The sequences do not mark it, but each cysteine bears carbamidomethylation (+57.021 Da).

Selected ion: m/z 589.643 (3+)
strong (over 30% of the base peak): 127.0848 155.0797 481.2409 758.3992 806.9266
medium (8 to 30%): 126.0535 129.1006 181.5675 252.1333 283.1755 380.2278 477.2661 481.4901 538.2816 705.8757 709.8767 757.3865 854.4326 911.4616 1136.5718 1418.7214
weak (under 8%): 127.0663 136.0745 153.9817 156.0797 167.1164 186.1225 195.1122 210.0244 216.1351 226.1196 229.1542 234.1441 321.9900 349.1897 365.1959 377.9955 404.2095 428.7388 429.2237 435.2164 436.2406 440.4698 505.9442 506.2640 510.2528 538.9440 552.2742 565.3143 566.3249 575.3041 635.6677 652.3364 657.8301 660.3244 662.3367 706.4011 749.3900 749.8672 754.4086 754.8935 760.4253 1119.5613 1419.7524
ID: GPPPPGKPQGPPPQGGSKS (secure)
Modified residues: none; Molecular formula: C78H123N23O24; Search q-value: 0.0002; Protein's organism: Homo sapiens; Measured neutral mass: 1765.907 Da; Order not shown by the fragments: G1-P2, P5-K7, P8-Q9, P13-Q14, G15-S17, K18-S19
Annotated peaks: 127.0848 is a2 | 155.0797 is b2 | 167.1164 is int PP-CO | 186.1225 is int GK | 195.1122 is int PP | 216.1351 is y2-H2O | 226.1196 is int PQ | 234.1441 is y2 | 252.1333 is b3 | 283.1755 is int PGK | 349.1897 is b4 | 380.2278 is int PPGK | 428.7388 is b9++ | 435.2164 is y5 | 652.3364 is y14-H2O++ | 660.3244 is y7 | 709.8767 is y15++ | 749.3900 is y16-H2O++ | 757.3865 is y8 | 758.3992 is y16++ | 806.9266 is y17++ | 854.4326 is y9 | 911.4616 is y10 | 1119.5613 is y12-NH3 | 1136.5718 is y12 | 1418.7214 is y15

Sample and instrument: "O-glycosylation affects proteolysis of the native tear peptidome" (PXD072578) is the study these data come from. The sample was taken from Homo sapiens. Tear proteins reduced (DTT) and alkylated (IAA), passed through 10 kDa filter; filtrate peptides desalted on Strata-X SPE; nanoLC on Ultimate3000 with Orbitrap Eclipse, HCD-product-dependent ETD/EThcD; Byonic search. Sample conditions: material: tear fluid; extract: endogenous peptides (10 kDa filtrate). No protease was used to prepare these peptides. Instrument: Orbitrap Eclipse (fragmentation by HCD).